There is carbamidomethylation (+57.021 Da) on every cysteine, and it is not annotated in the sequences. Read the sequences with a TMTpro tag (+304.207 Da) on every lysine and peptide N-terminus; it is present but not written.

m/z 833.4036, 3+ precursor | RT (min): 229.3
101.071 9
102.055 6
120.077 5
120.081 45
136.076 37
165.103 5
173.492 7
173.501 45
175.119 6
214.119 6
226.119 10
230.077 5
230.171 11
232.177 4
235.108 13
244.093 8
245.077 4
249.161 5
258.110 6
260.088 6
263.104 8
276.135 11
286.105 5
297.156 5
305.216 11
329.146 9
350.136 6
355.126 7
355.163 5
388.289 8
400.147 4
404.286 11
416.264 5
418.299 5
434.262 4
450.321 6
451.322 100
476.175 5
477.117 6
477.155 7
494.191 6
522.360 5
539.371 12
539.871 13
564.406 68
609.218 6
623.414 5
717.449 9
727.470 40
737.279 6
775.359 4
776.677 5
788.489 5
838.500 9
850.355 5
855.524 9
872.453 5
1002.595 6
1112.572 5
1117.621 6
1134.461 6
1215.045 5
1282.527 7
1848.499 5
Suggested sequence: VLEAADGSGIFDEDEDDLQR (confidence 0.90)
PTMs: only the fixed ones
Precursor error: +4.3 ppm
From protein: Ataxin-3 (Atxn3, Q9CVD2)
Location: 212-231
Neutral mass: 2497.189 Da
Order not shown by the fragments: L2-A4, D6-F11, D12-D14, E15-D17, L18-Q19
Peak labels:
* 101.07 = Imm-Q
* 102.06 = Imm-E
* 120.08 = Imm-F
* 175.12 = y(1)
* 305.22 = cleaved tag
* 404.29 = b(1)
* 416.26 = y(3)
* 717.45 = b(4)
* 775.36 = y(6)
* 788.49 = b(5)
* 1134.46 = y(9)

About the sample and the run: Sample source (organism): Mus musculus. Enzyme used for proteolysis: trypsin. Instrument: Orbitrap Fusion; fragmentation: HCD.